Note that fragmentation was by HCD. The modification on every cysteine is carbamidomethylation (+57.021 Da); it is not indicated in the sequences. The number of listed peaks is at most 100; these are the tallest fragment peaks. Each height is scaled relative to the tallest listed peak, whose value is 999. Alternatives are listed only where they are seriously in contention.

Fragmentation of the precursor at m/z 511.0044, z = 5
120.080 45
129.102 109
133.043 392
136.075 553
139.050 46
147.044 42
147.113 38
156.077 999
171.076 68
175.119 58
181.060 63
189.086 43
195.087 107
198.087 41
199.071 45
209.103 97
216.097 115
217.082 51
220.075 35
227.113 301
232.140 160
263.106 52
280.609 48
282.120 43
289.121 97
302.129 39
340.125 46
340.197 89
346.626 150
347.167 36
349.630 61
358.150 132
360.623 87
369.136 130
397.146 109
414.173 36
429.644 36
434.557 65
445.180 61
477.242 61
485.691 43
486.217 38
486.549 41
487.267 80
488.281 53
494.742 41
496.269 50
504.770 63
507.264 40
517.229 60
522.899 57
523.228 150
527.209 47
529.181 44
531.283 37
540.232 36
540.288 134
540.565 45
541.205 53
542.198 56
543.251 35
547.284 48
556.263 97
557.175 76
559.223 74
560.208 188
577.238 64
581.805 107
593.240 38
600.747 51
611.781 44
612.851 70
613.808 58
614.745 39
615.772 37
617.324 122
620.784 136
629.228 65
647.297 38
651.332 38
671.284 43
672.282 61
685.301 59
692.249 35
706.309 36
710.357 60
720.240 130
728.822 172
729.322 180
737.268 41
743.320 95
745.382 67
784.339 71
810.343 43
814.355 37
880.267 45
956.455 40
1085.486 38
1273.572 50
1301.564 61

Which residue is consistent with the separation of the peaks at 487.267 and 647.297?
They sit 160.030 apart, and that matches cysteine (C) with carbamidomethylation (residue mass 160.031).

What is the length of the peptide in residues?
The peptide has 21 residues.

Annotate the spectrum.
y1 +H = 156.08; y2 +A = 227.11; y3 +L = 340.20; y4 +F = 487.27; y5 +C = 647.30; y9^2+ = 556.26; y10^2+ +E = 620.78; y11^2+ +E = 685.30; y12^2+ +S = 728.82; y12^3+ = 486.22; b3 +YGH = 358.15; b4 +S = 445.18; b5 +D = 560.21; b5^2+ = 280.61; b6 +C = 720.24; b6^2+ = 360.62; b7 +C = 880.27; y2-18 = 209.10; y10-18^2+ = 611.78; y13-17^2+ = 784.34; b5-18 = 542.20; a6 = 692.25; int GHS = 282.12; int HSD = 340.13; int GHSD = 397.15; imm. F = 120.08; imm. C(cam) = 133.04; imm. Y = 136.08; y12^3+ iso1 = 486.55; y12^2+ iso1 = 729.32

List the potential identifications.
YGHSDCCSQSEEGRHNCFLAH, almost certain

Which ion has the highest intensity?
m/z 156.077 is y1: the last residue (H), charge 1+.

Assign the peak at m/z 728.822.
m/z 728.822 is assigned as y12^2+, that is, the last 12 residues (SEEGRHNCFLAH), charge 2+.